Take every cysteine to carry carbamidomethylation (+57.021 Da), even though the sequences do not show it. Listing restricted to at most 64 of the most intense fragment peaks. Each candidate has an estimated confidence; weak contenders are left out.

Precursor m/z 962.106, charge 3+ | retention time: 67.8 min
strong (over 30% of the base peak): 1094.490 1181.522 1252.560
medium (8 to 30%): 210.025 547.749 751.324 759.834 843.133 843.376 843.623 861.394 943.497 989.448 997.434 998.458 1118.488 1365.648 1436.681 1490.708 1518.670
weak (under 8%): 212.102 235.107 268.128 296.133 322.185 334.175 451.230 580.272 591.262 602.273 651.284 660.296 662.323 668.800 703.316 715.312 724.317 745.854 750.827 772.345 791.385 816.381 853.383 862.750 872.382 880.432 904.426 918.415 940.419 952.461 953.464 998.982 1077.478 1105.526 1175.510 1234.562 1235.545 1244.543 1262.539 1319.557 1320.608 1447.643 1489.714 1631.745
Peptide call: SFVMHTSAGAEGSGQALASPGSCLEEFR isolated at M+1 - 0.90
Theoretical neutral mass: 2882.2963 Da | Intensity explained: 73% | Bonds covered: 22 of 27 | Protein: Collagen alpha-1(IV) chain (COL4A1, P02462) | Protein's organism: Homo sapiens | Order taken from the database: S1-F2, M4-H5, S7-A8, C23-L24, F27-R28
Annotated peaks:
b2+	235.107
y2+	322.185
b3+	334.175
y3+	451.230
y9++	547.749
y4+	580.272
y10++	591.262
b5+	602.273
b14-H2O++	651.284
b14++	660.296
b6+	703.316
b15-H2O++	715.312
b15++	724.317
b16-H2O++	750.827
b16-NH3++	751.324
b16++	759.834
b7-H2O+	772.345
b17++	816.381
b8-H2O+	843.376
y6+	853.383
b8+	861.394
b9+	918.415
y7+	940.419
b10+	989.448
y8+	997.434
y9-NH3+	1077.478
y9+	1094.490
b11+	1118.488
b12+	1175.510
y10+	1181.522
y11-H2O+	1234.562
y11-NH3+	1235.545
b13-H2O+	1244.543
y11+	1252.560
b13+	1262.539
b14+	1319.557
y12+	1365.648
y13+	1436.681
b15+	1447.643
b16+	1518.670
b17+	1631.745

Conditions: The sample analysed here came from Homo sapiens. The sample: material: lung tissue; clinical group: lung adenocarcinoma tumor; method: nanoLC-MS/MS, Q Exactive Plus, data-dependent, label-free. Fragmentation technique: HCD.